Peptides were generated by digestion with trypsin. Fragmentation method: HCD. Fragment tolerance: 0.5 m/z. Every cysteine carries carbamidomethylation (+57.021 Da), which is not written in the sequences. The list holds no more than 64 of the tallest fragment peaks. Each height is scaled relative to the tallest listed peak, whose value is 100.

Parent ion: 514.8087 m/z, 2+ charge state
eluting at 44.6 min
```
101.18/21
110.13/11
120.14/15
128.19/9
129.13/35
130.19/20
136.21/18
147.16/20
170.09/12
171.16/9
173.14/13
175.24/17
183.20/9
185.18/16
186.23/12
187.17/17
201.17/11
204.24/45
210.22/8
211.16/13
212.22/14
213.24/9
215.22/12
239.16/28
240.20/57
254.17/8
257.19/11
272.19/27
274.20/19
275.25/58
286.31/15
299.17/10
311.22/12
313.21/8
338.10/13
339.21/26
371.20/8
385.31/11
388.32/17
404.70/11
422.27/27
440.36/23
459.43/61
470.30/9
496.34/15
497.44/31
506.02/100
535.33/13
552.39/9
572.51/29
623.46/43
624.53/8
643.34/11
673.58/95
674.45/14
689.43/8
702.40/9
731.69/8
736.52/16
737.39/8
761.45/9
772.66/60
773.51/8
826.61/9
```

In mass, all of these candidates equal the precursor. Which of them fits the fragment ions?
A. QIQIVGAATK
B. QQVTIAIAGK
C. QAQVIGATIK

B

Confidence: near certain
Ion assignments:
101.18 a1
129.13 y1-H2O
147.16 y1
187.17 y2-NH3
204.24 y2
239.16 b2-H2O
240.20 b2-NH3
257.19 b2
275.25 y3
339.21 b3-NH3
388.32 y4
440.36 b4-NH3
459.43 y5
506.02 p-H2O²⁺
552.39 b5-H2O
572.51 y6
623.46 b6-H2O
624.53 b6-H2O M+1
673.58 y7
674.45 y7 M+1
736.52 b7-H2O
737.39 b7-H2O M+1
772.66 y8
773.51 y8 M+1